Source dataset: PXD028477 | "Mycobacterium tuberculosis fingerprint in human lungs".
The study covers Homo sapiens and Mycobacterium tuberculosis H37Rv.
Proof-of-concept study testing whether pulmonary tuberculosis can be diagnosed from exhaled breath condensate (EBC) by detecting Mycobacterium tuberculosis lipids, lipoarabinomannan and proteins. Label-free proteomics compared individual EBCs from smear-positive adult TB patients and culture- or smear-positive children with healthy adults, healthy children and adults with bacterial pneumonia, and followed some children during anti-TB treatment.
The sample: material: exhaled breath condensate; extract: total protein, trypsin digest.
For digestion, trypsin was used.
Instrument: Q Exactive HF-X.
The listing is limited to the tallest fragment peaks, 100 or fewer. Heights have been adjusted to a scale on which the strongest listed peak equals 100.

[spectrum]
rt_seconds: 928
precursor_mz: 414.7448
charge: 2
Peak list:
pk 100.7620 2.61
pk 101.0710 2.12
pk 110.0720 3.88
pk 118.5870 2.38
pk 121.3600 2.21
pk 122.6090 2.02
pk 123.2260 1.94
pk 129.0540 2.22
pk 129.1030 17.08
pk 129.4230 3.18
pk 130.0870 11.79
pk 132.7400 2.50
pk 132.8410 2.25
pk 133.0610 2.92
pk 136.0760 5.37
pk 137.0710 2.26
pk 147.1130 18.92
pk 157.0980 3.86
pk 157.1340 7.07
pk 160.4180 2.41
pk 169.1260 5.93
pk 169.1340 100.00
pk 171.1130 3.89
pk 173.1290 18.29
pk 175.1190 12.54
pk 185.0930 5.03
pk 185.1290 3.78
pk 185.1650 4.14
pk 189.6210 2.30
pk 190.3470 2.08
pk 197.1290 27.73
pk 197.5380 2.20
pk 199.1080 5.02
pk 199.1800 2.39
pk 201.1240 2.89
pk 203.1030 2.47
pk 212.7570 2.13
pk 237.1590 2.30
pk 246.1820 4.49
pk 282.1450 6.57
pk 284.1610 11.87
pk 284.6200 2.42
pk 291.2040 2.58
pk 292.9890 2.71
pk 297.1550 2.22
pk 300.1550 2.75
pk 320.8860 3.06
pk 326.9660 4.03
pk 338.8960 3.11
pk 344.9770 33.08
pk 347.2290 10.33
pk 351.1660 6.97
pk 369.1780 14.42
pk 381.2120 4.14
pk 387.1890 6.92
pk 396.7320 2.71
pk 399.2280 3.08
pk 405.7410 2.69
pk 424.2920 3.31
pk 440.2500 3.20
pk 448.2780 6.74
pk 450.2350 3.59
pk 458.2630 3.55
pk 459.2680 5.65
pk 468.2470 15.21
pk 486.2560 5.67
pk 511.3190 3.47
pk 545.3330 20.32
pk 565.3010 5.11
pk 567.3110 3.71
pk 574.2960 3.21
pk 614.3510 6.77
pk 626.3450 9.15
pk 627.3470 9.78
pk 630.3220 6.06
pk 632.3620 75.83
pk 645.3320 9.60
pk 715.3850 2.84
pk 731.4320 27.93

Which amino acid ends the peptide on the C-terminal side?
K = lysine.

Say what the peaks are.
129.1030 y_1-H2O; 130.0870 y_1-NH3; 147.1130 y_1; 157.0980 int(SP-CO); 169.1340 a_2; 171.1130 int(PT-CO); 173.1290 int(TV-CO); 185.0930 int(SP); 197.1290 b_2; 199.1080 int(PT); 201.1240 int(TV); 203.1030 int(TT); 246.1820 y_2; 282.1450 int(PTT-H2O); 284.1610 b_3; 300.1550 int(PTT); 347.2290 y_3; 381.2120 b_4; 387.1890 int(SPTT); 399.2280 int(PTTV); 405.7410 parent-H2O^2+; 448.2780 y_4; 545.3330 y_5; 565.3010 b_6-H2O; 614.3510 y_6-H2O; 632.3620 y_6; 731.4320 y_7

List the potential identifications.
PVSPTTVK
Probability correct: 99%